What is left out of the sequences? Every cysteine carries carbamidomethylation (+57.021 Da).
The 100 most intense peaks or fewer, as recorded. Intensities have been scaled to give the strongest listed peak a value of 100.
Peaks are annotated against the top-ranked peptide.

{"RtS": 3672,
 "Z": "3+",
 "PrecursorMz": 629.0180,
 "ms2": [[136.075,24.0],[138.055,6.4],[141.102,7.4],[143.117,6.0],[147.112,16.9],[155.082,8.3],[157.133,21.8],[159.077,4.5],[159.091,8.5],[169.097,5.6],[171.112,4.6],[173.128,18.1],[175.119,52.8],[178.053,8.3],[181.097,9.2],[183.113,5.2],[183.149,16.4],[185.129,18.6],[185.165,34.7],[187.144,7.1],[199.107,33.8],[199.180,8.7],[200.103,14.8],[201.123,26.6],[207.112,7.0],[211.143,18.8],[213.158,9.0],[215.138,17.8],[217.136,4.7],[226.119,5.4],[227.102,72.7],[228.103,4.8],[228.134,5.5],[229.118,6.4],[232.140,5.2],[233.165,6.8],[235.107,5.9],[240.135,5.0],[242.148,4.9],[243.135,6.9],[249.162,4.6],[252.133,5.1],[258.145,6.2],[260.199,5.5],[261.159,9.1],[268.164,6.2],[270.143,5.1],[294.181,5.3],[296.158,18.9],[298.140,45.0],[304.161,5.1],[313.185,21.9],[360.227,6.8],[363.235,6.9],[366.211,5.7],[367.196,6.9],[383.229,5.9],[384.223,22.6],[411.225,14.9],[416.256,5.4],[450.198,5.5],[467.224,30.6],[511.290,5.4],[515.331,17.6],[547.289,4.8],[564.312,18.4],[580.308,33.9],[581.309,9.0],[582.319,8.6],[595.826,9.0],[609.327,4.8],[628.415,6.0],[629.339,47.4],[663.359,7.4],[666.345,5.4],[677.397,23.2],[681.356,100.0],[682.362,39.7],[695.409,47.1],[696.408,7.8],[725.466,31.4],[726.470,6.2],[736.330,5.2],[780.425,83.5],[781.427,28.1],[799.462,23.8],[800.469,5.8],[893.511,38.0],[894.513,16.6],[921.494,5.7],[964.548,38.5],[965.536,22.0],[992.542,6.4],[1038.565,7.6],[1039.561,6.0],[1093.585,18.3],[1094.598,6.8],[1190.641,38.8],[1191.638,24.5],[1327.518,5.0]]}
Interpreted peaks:
y1: 175.119
y2: 304.161
y3: 467.224
y4: 580.308
y5: 681.356
y6: 780.425
y7: 893.511
y8: 964.548
y9: 1093.585
y10: 1190.641
y10(2+): 595.826
b2: 200.103
b3: 313.185
b4: 384.223
b7: 695.409
b9: 921.494
b10: 992.542
y3-NH3: 450.198
b3-NH3: 296.158
b4-H2O: 366.211
b4-NH3: 367.196
b6-H2O: 564.312
b7-H2O: 677.397
int. AP-CO: 141.102
int. AL-CO: 157.133
int. AP: 169.097
int. PT-CO: 171.112
int. VT-CO: 173.128
int. PT-H2O: 181.097
int. VT-H2O: 183.113
int. LP-CO: 183.149
int. AL: 185.129
int. LV-CO: 185.165
int. TL-CO: 187.144
int. PT: 199.107
int. VT: 201.123
int. LP: 211.143
int. LV: 213.158
int. TL: 215.138
int. PE: 227.102
int. APT-H2O: 252.133
int. APT: 270.143
int. PEA: 298.140
int. LAPT: 383.229
int. LPEA: 411.225
int. PTLPEA: 609.327
imm Y: 136.075
int. PE M+1: 228.103
y4 M+1: 581.309
y5 M+1: 682.362
b7 M+1: 696.408
y6 M+1: 781.427
y7 M+1: 894.513
y9 M+1: 1094.598
y10 M+1: 1191.638
Suggested sequence: QALAPTLPEALVTLYER 99%
Modifications: none; Precursor error: -1.9 ppm; Share of listed intensity explained: 75%; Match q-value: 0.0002; Species: Frankia alni; Neutral mass: 1884.032 Da

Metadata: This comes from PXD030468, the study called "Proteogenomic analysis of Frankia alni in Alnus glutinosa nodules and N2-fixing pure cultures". organism=Frankia alni. Recorded for this sample: strain: ACN14a. Proteins were digested with trypsin. The peptides were measured on Q Exactive HF.